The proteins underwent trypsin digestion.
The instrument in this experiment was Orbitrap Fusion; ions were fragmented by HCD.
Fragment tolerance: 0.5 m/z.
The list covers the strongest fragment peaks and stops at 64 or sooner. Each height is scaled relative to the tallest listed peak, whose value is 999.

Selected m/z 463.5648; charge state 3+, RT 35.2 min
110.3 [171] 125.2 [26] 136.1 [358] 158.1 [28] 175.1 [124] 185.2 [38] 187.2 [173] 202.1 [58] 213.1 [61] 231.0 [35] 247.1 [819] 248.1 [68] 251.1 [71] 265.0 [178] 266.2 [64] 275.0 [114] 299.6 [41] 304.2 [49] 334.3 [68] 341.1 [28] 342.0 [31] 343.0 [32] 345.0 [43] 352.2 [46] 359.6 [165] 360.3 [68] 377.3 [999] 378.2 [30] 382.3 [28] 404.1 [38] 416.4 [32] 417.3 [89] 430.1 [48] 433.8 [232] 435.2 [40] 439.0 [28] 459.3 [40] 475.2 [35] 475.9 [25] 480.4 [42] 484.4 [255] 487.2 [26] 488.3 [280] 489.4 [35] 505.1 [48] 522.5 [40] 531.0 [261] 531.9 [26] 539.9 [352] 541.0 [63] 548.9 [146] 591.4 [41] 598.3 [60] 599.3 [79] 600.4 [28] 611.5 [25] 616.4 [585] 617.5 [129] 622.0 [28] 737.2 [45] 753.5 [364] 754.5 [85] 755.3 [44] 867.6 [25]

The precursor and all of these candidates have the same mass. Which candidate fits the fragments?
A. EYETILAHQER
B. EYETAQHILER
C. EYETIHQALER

It's C: EYETIHQALER. b and y ion matches: 7 for A, 8 for B and 10 for C.

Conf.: 0.99
Identified fragments: y1 +R (175.1); y2 +E (304.2); y3 +L (417.3); y4 +A (488.3); y5 +Q (616.4); y6 +H (753.5); y6++ (377.3); y7++ +I (433.8); y8++ +T (484.4); y9++ +E (548.9); y1-NH3 (158.1); y9-H2O++ (539.9); Y immonium (136.1); y4 isotope (489.4); y5 isotope (617.5); y6 isotope (754.5)